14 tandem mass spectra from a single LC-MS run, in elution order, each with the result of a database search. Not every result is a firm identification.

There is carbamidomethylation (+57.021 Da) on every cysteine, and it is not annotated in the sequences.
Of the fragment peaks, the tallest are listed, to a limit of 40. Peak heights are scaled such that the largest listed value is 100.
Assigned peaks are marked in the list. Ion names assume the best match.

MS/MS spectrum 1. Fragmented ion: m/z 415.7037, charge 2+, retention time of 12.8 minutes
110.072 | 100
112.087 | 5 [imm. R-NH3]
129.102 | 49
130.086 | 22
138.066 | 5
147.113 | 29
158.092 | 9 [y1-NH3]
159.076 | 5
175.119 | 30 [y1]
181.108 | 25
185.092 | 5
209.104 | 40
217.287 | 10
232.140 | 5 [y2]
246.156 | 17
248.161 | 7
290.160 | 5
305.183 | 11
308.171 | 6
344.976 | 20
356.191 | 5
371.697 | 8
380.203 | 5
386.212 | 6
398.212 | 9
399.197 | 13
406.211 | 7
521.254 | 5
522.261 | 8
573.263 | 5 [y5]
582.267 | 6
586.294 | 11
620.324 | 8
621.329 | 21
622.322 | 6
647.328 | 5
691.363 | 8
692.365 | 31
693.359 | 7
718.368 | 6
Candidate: KEPEDGR, likely
Likely co-fragmented peptide: HAVSEGTK [z=2] - 147.113 y1 | 209.104 b2 | 248.161 y2 | 305.183 y3 | 308.171 b3 | 521.254 y5 | 620.324 y6 | 691.363 y7

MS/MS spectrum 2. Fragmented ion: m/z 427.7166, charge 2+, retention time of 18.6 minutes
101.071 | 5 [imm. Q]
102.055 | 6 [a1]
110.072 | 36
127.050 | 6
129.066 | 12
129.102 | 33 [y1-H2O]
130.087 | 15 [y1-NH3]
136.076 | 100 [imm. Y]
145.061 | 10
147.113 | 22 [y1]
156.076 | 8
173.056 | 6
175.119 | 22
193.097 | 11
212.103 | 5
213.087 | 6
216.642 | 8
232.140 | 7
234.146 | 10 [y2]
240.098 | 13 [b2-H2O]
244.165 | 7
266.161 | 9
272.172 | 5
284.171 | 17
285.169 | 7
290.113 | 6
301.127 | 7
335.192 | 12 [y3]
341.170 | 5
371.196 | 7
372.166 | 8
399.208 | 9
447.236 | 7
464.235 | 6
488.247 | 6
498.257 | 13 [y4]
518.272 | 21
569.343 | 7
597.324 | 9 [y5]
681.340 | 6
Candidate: EQVYTSK, probable
Intensity explained: 46%

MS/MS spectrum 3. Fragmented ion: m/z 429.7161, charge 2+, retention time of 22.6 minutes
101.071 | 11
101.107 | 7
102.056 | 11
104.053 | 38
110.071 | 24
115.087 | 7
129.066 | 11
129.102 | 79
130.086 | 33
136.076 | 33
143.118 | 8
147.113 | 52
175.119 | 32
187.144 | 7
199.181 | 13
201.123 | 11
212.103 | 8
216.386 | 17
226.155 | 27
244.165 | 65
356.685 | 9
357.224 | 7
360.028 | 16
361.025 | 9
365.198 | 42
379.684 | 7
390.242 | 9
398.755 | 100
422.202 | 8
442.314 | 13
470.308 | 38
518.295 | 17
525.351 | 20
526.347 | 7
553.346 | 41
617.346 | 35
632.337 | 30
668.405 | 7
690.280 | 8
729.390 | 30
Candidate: not identified

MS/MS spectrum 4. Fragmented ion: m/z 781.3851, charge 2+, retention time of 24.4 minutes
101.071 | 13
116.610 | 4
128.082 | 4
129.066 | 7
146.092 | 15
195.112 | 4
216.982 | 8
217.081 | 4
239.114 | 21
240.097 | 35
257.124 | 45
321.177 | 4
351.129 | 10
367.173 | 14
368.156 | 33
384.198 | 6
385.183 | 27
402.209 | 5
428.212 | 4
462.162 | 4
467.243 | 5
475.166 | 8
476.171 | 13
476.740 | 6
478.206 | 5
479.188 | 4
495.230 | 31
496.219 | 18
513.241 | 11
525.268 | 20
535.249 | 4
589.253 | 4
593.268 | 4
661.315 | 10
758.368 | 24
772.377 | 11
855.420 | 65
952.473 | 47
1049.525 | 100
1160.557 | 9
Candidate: unassigned

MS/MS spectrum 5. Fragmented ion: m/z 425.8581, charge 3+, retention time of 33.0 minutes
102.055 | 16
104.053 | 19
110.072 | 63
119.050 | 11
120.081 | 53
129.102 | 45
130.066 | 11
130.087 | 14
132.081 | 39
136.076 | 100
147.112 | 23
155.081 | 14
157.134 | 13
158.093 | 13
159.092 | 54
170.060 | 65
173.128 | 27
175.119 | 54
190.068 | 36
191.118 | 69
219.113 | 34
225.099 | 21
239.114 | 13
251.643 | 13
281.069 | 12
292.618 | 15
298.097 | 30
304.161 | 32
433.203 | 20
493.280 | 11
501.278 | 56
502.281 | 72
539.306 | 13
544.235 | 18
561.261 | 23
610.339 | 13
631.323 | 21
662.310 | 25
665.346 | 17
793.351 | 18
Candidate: unknown

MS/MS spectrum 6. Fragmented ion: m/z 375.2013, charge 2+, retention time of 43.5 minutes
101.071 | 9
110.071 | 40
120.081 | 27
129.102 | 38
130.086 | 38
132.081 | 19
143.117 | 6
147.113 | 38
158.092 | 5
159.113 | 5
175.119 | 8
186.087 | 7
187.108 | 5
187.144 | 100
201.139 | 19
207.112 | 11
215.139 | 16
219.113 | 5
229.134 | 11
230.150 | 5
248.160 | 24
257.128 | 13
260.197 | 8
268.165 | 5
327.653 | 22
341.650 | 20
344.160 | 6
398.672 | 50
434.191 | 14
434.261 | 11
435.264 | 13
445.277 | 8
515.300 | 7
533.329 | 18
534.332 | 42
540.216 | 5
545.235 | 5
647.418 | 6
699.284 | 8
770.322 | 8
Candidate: unidentified

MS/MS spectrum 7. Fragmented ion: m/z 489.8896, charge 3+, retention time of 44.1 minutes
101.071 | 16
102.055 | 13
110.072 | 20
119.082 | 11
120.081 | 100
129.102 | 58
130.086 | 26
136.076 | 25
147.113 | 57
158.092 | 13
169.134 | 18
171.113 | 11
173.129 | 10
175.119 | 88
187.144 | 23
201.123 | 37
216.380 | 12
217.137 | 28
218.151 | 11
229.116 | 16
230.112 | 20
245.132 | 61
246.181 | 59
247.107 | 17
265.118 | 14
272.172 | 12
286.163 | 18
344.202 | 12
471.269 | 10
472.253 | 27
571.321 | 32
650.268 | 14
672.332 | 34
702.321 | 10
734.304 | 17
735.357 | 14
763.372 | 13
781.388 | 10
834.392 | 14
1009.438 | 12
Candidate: not identified

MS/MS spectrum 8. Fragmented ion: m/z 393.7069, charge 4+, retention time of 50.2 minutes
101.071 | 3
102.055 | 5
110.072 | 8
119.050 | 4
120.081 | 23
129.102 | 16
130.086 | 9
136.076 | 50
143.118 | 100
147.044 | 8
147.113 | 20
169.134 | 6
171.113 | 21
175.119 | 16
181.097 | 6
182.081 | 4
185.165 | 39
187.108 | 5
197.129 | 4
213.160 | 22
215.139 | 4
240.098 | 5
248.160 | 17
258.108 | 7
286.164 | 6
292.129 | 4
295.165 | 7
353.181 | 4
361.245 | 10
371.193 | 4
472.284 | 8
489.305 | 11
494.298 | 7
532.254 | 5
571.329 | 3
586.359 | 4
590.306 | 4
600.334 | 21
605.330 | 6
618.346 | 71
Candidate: no reliable match

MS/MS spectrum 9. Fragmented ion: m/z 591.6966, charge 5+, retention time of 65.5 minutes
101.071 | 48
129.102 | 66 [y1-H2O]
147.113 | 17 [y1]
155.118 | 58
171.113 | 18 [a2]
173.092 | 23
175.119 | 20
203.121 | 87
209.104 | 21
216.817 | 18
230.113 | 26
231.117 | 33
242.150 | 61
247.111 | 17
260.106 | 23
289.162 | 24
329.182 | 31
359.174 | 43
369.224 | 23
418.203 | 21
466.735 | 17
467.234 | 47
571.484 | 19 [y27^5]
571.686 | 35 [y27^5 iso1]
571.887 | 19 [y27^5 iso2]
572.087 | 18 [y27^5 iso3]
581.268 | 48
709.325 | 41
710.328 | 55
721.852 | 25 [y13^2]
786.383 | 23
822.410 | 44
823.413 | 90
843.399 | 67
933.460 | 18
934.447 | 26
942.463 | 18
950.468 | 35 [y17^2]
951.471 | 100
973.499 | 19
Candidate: TPGVGKEDAAEETVKPGPEEGTLEKEEK, possible
Likely co-fragmented peptide: VMQLQYENR [z=2] - 175.119 y1 | 231.117 b2 | 289.162 y2 | 359.174 b3 | 418.203 y3 | 581.268 y4 | 709.325 y5 | 822.410 y6

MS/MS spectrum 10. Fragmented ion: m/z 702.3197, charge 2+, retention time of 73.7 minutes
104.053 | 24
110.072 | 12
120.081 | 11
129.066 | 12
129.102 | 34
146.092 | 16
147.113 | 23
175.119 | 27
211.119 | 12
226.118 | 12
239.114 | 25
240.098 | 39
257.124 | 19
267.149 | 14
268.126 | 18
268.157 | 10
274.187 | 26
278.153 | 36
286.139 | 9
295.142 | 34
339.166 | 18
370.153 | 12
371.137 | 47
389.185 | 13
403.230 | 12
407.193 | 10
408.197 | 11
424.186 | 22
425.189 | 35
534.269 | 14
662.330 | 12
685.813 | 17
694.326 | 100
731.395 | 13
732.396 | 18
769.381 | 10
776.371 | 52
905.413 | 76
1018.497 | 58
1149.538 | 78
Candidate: none found

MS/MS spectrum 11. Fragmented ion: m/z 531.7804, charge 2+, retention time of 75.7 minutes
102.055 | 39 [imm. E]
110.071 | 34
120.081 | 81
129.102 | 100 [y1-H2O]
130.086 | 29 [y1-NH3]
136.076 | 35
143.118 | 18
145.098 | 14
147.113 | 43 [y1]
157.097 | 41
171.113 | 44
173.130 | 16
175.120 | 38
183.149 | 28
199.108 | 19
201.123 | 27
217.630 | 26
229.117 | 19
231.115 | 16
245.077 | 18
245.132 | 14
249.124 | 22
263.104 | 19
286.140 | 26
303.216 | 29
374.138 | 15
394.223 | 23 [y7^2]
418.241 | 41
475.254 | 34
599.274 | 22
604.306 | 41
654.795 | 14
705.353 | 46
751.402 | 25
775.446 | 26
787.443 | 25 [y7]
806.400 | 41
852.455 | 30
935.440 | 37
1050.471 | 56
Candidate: SSTPIEMAVK, possible
Likely co-fragmented peptide: LGVEFDETTADDRK [z=3] - 171.113 b2 | 303.216 y2 | 418.241 y3 | 604.306 y5 | 705.353 y6 | 806.400 y7 | 935.440 y8 | 1050.471 y9

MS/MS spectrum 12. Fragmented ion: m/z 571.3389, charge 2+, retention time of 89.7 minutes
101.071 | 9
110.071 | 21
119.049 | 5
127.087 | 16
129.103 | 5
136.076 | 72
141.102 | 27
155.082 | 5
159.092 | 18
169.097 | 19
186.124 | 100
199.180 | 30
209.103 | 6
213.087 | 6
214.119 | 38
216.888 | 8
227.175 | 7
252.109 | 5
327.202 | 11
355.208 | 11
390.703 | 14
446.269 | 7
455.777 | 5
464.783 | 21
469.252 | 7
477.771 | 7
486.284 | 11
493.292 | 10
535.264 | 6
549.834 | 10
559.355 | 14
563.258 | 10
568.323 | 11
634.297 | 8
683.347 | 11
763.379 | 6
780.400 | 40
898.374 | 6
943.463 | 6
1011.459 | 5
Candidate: no peptide assigned
Several fragments fit a peptide of similar m/z: NVIIWGNHSSTQYPDVNHAK [z=4] - 214.119 b2 | 327.202 b3 | 355.208 y3 | 469.252 y4 | 568.323 y5 | 683.347 y6 | 780.400 y7 | 943.463 y8

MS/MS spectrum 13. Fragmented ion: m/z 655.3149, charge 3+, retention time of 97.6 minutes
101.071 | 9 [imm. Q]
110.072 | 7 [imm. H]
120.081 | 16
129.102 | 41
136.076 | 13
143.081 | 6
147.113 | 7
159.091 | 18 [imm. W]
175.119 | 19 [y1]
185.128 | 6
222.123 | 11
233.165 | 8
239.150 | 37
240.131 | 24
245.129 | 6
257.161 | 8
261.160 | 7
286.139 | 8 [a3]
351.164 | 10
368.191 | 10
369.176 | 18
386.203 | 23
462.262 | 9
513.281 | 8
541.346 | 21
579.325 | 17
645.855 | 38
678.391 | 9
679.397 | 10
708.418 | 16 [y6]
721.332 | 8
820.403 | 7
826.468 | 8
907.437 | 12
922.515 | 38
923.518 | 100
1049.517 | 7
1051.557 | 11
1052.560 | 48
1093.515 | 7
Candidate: SPEWQMCHSIPVSHIR, possible
Likely co-fragmented peptide: QKEPFVFASVR [z=2] - 257.161 b2 | 386.203 b3 | 579.325 y5 | 678.391 y6 | 922.515 y8 | 1051.557 y9

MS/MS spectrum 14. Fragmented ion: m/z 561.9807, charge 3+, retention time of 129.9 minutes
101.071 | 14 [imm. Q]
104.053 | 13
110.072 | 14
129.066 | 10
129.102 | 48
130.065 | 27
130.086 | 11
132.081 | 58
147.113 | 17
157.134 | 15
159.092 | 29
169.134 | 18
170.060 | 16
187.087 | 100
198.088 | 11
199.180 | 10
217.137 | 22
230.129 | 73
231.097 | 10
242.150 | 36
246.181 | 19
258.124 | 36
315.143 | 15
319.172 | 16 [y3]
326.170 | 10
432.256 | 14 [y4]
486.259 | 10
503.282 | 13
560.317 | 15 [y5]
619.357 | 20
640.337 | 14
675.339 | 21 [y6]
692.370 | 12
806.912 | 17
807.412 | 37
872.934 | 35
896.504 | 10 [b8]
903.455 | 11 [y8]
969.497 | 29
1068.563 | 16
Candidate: IKESLPIDIDQLSGR, probable
Intensity explained: 11%
Likely co-fragmented peptide: AWGAIMTEADKVSELHQEVK [z=4] - 147.113 y1 | 246.181 y2 | 258.124 b2 | 315.143 b3 | 503.282 y4 | 640.337 y5 | 969.497 y8 | 1068.563 y9

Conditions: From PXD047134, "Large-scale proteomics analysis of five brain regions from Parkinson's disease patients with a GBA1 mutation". The biological source of the sample is Homo sapiens. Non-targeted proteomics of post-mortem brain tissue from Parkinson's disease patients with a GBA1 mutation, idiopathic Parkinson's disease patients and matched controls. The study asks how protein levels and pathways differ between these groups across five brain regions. Experimental condition: material: brain tissue; clinical group: idiopathic Parkinson's disease. Digested with trypsin. Recorded with HCD fragmentation (instrument: Q Exactive HF).